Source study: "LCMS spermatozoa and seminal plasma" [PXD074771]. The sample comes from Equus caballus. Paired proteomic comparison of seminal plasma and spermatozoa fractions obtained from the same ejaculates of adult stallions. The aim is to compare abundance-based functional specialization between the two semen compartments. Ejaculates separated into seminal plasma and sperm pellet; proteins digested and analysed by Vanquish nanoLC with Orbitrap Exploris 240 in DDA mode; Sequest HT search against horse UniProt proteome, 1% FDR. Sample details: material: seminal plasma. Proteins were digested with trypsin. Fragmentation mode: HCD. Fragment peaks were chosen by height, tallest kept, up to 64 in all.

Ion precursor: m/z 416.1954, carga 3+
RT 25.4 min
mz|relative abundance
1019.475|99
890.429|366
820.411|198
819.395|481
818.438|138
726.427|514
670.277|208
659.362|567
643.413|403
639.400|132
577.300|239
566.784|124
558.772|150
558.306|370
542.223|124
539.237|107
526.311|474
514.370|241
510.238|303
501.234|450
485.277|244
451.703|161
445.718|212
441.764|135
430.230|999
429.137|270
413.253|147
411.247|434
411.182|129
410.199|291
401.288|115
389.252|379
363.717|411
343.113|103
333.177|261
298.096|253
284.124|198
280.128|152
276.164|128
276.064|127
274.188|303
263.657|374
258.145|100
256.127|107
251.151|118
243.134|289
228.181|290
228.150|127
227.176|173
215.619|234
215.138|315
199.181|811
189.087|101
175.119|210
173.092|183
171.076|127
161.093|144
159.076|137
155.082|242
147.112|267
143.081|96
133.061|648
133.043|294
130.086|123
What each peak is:
- y4, 430.230
- imm(C(cam)), 133.043
- precursor-H2O^3+, 410.199
- b3, 429.137
- y1, 147.112
- y3, 333.177
- y5, 577.300
- y4^2+, 215.619
- b5, 670.277
- y7, 818.438
- b4, 542.223
- y1-NH3, 130.086
- y2-H2O, 258.145
Proposed peptide: MC(+57.02)HLQFPGEK (prob. 0.99)
Modifications: carbamidomethylation on C2
Theoretical neutral mass: 1245.5634 Da
Error: +0.7 ppm
From protein: Prostate and testis expressed 1 (PATE1, F7AWN0)
Residues: 48-57
Precursor neutral mass: 1245.564 Da
Residues whose order the peaks leave open: M1-H3, G8-E9
Another precursor seems to contribute: LLEAC(+57.02)TFHRV (3+, m/z 415.89): b2 227.176, y2 274.188, y3 411.247, y5 659.362, y6 819.395, y7 890.429, y8 1019.475